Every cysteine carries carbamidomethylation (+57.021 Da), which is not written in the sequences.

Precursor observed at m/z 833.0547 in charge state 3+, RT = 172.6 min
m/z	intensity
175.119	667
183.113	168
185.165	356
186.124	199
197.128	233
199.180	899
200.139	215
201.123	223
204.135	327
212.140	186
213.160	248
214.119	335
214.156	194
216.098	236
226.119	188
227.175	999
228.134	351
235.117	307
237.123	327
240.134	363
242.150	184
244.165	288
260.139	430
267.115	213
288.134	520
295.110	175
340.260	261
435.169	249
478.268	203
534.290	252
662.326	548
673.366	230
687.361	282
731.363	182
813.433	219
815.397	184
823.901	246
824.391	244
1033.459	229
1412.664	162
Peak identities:
m/z 534.290: y5
m/z 1412.664: y12
m/z 823.901: y14++ +PH
m/z 288.134: b2 +[Delta:H(2)C(2)]-NF
m/z 435.169: b3 +M[Oxidation]
m/z 260.139: a2
Call: [Delta:H(2)C(2)]-NFM[Oxidation]YGPVPHTFTDEWVSAQTK
Certainty: tentative, 40%

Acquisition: The sample was obtained from Taeniopygia guttata. Gonads dounced in RIPA buffer, 150 µg protein run on NuPAGE gel, 4 molecular-weight fractions per sample, in-gel trypsin digestion, StageTip desalting; EASY-nLC 1200 C18 215-min gradient, Q Exactive HF Top20 DDA, MaxQuant LFQ. Recorded for this sample: run type: fraction series; extract: RIPA buffer protein extract, SDS-PAGE in-gel tryptic digest. The protease here was trypsin. Ion dissociation was performed by HCD.